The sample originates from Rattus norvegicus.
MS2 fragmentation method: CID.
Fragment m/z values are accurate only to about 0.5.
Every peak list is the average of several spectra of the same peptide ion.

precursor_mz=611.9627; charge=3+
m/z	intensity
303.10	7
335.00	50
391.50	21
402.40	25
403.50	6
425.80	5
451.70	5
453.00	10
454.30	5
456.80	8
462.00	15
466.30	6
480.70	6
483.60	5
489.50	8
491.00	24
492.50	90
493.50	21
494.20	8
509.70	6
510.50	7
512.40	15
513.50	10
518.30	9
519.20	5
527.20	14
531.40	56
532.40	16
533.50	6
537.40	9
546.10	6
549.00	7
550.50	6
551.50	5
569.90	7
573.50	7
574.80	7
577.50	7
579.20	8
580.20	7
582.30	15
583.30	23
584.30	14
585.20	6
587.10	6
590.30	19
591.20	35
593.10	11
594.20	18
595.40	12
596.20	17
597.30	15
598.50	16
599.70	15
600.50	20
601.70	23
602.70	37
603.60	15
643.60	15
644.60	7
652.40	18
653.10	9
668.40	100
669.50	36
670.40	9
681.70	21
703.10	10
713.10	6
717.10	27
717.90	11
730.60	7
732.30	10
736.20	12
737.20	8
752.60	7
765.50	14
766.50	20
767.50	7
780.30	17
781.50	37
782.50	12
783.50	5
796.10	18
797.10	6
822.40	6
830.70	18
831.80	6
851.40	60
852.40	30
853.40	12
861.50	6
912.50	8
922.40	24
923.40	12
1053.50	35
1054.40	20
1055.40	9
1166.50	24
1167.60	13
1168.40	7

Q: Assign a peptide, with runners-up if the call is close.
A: SRMPYTDAMIHEVQR
P(correct): 99%

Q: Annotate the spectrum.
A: y5²⁺ = 335.00, y6²⁺ = 391.50, y3 = 402.40, y3 13C = 403.50, b4-H2O = 454.30, y7²⁺ = 456.80, b8²⁺ = 462.00, y8²⁺ = 492.50, b9-H2O²⁺ = 518.30, b9²⁺ = 527.20, y4 = 531.40, y4 13C = 532.40, y10²⁺ = 600.50, b11²⁺ = 652.40, y5 = 668.40, y5 13C = 669.50, b12²⁺ = 717.10, y12²⁺ = 730.60, b13²⁺ = 766.50, y6 = 781.50, y6 13C = 782.50, y13²⁺ = 796.10, b14²⁺ = 830.70, b7 = 851.40, b7 13C = 852.40, y7 = 912.50, b8 = 922.40, b8 13C = 923.40, b9 = 1053.50, b9 13C = 1054.40, b10 = 1166.50, b10 13C = 1167.60